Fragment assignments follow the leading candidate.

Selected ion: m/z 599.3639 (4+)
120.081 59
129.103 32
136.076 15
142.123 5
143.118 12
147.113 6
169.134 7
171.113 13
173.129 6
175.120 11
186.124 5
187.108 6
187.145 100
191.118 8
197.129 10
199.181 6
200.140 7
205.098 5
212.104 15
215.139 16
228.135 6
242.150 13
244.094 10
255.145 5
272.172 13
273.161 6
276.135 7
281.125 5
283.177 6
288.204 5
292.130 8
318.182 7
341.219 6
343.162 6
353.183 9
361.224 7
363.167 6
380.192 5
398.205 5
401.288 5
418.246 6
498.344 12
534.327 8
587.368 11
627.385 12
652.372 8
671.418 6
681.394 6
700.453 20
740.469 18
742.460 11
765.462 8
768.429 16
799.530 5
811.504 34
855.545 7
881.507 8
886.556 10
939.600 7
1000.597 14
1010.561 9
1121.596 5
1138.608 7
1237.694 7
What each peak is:
- 136.076: immonium Y
- 175.120: y1
- 187.145: a2
- 197.129: b2-H2O
- 215.139: b2
- 242.150: int(IGA)
- 255.145: y2-NH3
- 272.172: y2
- 283.177: int(PGK)
- 292.130: int(GAY)
- 363.167: int(GAYA)
- 498.344: y4
- 627.385: y5
- 740.469: y6
- 811.504: y7
- 939.600: y8
Top candidate: TIPGKQQLLIGAYAKALEIIPR with an M+1 precursor
Confidence: 90%
Also possible: none close
Modified residues: none
Theoretical neutral mass: 2392.4206 Da
Protein: T-complex protein 1 subunit eta (CCT7, Q99832)
Position in protein: 426-447
Protein's organism: Homo sapiens

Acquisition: The sample is from Homo sapiens. The peptides come from proteins digested with trypsin. The method of fragmentation was HCD.